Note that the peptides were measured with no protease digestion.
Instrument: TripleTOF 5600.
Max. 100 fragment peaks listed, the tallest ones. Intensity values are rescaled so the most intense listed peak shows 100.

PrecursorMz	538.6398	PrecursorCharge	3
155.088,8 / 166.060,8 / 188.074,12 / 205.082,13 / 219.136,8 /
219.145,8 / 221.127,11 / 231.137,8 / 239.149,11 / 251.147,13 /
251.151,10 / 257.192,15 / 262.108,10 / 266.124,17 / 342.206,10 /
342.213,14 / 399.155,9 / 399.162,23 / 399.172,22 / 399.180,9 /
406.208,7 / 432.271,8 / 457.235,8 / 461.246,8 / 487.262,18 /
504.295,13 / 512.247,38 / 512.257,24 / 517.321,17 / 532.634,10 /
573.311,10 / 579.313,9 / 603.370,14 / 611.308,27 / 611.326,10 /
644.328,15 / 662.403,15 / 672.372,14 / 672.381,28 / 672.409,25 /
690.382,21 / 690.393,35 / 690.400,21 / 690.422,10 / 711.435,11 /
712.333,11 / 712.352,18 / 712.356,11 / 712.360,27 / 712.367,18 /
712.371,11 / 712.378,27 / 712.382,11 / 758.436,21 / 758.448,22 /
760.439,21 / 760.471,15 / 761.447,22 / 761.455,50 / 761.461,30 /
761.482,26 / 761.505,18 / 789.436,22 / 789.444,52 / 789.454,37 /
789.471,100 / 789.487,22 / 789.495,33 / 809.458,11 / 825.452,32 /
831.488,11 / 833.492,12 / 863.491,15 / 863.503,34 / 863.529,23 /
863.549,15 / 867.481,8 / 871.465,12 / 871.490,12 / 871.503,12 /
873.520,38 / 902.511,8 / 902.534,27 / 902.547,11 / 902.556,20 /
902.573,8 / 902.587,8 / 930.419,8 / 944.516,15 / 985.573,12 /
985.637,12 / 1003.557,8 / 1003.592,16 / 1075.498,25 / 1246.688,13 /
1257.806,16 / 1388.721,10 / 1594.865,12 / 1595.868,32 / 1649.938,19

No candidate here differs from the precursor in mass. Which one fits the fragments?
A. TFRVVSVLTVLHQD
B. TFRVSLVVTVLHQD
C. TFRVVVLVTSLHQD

Answer: A

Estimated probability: 0.99
Peak annotations: 221.127 [a_2], 262.108 [y_2], 399.162 [y_3], 487.262 [b_4-NH3], 504.295 [b_4], 512.247 [y_4], 532.634 [p-H2O 3+], 603.370 [b_5], 611.308 [y_5], 662.403 [a_6], 672.381 [b_6-H2O], 690.393 [b_6], 712.360 [y_6], 789.454 [b_7], 825.452 [y_7], 902.547 [b_8], 985.573 [b_9-H2O], 1003.592 [b_9]